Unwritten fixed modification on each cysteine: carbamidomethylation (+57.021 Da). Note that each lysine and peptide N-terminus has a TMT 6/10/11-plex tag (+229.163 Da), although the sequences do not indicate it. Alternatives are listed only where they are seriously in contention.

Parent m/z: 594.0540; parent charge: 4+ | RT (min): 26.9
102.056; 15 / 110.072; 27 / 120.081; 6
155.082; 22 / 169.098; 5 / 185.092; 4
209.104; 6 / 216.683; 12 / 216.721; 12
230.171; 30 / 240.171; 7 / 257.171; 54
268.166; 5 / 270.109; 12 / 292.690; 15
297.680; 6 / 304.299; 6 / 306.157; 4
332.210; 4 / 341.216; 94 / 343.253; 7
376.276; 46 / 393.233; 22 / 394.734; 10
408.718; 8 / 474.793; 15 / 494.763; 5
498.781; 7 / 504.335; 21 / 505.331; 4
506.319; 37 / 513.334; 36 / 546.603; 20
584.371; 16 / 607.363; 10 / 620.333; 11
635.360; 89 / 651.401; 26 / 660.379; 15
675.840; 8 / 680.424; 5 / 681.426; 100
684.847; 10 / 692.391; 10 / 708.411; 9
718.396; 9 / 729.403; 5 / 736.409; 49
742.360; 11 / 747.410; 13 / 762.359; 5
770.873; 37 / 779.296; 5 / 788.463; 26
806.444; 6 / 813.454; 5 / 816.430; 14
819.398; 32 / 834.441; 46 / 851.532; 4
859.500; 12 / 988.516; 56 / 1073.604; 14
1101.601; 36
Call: YLETPGDENEHAHFQK
Probability correct: 0.99
Modified residues: only the fixed ones; Precursor error: +2.8 ppm; Bond coverage: 13 of 15; Species: Rattus norvegicus; Stretches of unproven order: E8-E10
Peaks accounted for:
immonium E: 102.056
immonium H: 110.072
immonium F: 120.081
int(PG): 155.082
int(HA): 209.104
intact tag: 230.171
int(PGD): 270.109
y1: 376.276
b1: 393.233
y4++: 394.734
y6++: 498.781
y2: 504.335
b2: 506.319
y12+++: 546.603
a3: 607.363
b3: 635.360
y3: 651.401
y9-H2O++: 675.840
y9++: 684.847
a4: 708.411
b4-H2O: 718.396
b4: 736.409
y10++: 742.360
y11-NH3++: 762.359
y11++: 770.873
y4: 788.463
y12++: 819.398
y5: 859.500
Apparently also in the isolation window: ISTESSPGLPAHK [z=3] - y2 513.334, y3 584.371, b4 660.379, y4 681.426, b5 747.410, b6 834.441, y6 851.532, b8 988.516, b9 1101.601

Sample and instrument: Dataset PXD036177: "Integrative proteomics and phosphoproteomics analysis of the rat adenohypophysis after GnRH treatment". Sample origin: Rattus norvegicus. The protease used was trypsin. Instrument: Q Exactive HF; fragmentation: HCD.